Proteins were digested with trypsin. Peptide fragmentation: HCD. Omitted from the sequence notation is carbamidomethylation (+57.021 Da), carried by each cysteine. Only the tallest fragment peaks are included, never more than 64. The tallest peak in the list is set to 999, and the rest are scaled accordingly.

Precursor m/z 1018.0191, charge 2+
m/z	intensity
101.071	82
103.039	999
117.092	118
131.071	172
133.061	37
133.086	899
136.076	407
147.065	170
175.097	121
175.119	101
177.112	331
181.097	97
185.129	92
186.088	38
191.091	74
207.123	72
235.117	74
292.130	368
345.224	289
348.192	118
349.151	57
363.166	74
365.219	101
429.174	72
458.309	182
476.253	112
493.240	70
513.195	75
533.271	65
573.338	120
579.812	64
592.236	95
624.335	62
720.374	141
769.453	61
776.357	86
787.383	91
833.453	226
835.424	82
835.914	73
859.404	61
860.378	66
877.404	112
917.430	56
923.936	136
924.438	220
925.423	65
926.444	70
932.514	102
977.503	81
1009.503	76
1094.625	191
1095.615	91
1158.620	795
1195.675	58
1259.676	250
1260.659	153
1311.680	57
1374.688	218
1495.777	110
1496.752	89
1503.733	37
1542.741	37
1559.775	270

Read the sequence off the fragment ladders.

The precursor at m/z 1018.0191 with charge 2+ has a neutral mass of 2034.024 Da.

The y series is read from the C-terminus and starts from water plus a proton (19.018):
y1 175.119: +156.101 = R
y3 345.224: +170.105 = tentatively A + V, or G + L/I, order unknown
y4 458.309: +113.085 = L/I
y5 573.338: +115.029 = D
y6 720.374: +147.036 = M(+15.99)
y7 833.453: +113.079 = L/I
y8 932.514: +99.061 = V
y10 1158.620: +226.106 = tentatively E + P, order unknown
y11 1259.676: +101.056 = T
y12 1374.688: +115.012 = D
y14 1559.775: +185.087 = tentatively A + N, or G + Q, order unknown
Remaining mass between the last y ion and MH+: 475.26 = residues left unassigned

b ions, from the N-terminus, starting at a proton (1.007):
b2 185.129: +184.122 = tentatively A + L/I, order unknown
b3 348.192: +163.063 = Y
b4 476.253: +128.061 = Q
b5 533.271: +57.018 = G
b7 776.357: +243.086 = tentatively D + Q, or E + N, or G + W, order unknown
b8 877.404: +101.047 = T

Given the precursor mass, the b ion at 533.271 and the y ion at 1374.688 break bonds that are 128.08 apart: Q

The steps fix [184.122 Da]YQGQDT[226.106 Da]VLM[+15.9949]DL[170.105 Da]R, where a mass stands for residues that they leave open. Read L as L or I.

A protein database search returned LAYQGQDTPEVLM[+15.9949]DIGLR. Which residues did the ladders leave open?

184.122: LA, 184.121 by calculation
226.106: PE, 226.095 by calculation
170.105: GL, 170.106 by calculation
The peptide's calculated mass is 2034.009 Da.

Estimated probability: 99%
Interpreted peaks: 101.071 is imm. Q; 136.076 is imm. Y; 175.119 is y1; 185.129 is b2; 186.088 is internal QG; 292.130 is internal YQ; 345.224 is y3; 348.192 is b3; 349.151 is internal YQG; 363.166 is internal AYQ; 429.174 is internal QGQD; 458.309 is y4; 476.253 is b4; 533.271 is b5; 573.338 is y5; 579.812 is y10^2+; 720.374 is y6; 769.453 is y7-64; 776.357 is b7; 833.453 is y7; 835.914 is y15-17^2+; 860.378 is b8-17; 877.404 is b8; 917.430 is y16-17^2+; 932.514 is y8; 1009.503 is p-17^2+; 1094.625 is y10-64; 1158.620 is y10; 1195.675 is y11-64; 1259.676 is y11; 1374.688 is y12; 1495.777 is y14-64; 1542.741 is y14-17; 1559.775 is y14